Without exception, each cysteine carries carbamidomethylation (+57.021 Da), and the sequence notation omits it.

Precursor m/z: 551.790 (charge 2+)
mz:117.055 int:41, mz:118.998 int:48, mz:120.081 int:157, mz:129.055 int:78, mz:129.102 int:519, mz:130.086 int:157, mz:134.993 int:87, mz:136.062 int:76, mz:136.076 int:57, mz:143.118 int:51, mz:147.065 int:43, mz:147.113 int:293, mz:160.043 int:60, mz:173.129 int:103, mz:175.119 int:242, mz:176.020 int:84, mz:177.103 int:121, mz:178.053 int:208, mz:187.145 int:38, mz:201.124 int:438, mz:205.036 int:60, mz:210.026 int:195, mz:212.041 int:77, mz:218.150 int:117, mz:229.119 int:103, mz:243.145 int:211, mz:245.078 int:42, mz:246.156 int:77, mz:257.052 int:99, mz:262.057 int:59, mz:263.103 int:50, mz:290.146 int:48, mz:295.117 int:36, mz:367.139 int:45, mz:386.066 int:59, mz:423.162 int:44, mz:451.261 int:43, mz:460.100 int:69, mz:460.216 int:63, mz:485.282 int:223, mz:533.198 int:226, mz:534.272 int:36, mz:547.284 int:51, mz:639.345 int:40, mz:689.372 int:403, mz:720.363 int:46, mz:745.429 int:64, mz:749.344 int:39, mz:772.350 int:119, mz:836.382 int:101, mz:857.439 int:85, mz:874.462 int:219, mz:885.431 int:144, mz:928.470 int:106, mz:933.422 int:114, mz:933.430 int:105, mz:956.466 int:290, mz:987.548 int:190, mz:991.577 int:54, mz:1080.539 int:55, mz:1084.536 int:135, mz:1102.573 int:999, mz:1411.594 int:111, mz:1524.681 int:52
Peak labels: y1 +K 147.113, y2 +A 218.150, y6 745.429, y7 +E 874.462, y8 +L 987.548, b2 +DL 229.119, b6 772.350, b7 +L 885.431, b8 +A 956.466, y1-H2O 129.102, y1-NH3 130.086, y7-NH3 857.439, a2 201.124, a8 928.470, precursor 1102.573
Best candidate: DLEERELAK
ID confidence: 99%
Mods: none; Elemental formula: C46H79N13O18; Monoisotopic mass: 1101.5666 Da; Explained intensity: 46%; Backbone bonds with an ion: 6 of 8; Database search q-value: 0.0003; Protein's organism: Saccharomyces cerevisiae; Order not shown by the fragments: E4-E6

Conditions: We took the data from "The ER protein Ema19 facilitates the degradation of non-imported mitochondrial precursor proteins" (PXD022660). Species listed for the study: Chlamydomonas reinhardtii and Saccharomyces cerevisiae. Experimental condition: material: cell lysate; medium: full medium with 2% glucose; extract: GFP-Trap co-immunoprecipitation, on-bead tryptic digest. The protein sample was treated with trypsin for digestion. For these measurements the instrument was Q Exactive HF. The peak lists were processed by MaxQuant, which moves fragments of known charge to their 1+ m/z.